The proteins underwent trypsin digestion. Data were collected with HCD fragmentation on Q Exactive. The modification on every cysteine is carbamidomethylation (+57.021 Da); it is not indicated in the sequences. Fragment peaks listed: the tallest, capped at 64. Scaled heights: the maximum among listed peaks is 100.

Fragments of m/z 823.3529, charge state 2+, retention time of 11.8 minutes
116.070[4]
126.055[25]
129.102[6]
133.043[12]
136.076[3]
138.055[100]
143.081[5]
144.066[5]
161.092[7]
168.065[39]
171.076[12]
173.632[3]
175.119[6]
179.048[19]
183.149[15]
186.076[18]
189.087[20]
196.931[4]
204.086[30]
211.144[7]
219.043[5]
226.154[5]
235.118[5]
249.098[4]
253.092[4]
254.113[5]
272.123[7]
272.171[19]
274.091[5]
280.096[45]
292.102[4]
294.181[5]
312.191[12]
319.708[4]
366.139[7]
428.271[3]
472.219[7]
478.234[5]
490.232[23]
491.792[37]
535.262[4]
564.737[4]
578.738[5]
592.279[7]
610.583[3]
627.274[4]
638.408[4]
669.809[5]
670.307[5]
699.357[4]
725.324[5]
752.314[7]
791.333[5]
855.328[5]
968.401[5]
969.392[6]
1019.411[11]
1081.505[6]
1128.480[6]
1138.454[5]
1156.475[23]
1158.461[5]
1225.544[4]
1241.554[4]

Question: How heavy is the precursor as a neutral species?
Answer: Mass (neutral) 1644.691 Da, computed as (m/z − 1.00728) × 2.

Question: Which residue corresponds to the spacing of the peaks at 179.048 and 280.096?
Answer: Subtraction gives 101.048, which matches the residue mass of threonine (T) (101.048).

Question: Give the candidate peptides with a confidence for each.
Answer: STTDCGGPKDHPLTC 99%

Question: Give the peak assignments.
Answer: imm. C(cam) (133.04) | a2 (161.09) | b2-H2O (171.08) | y1 (179.05) | b2 (189.09) | b3-H2O (272.12) | y2 (280.10) | internal PLT-H2O (294.18) | internal PLT (312.19) | y4-H2O (472.22) | y4 (490.23) | b11++ (578.74) | b14-H2O++ (725.32) | b10 (1019.41) | y10 (1081.51) | a11 (1128.48) | b11-H2O (1138.45) | b11 (1156.48) | y11 (1241.55)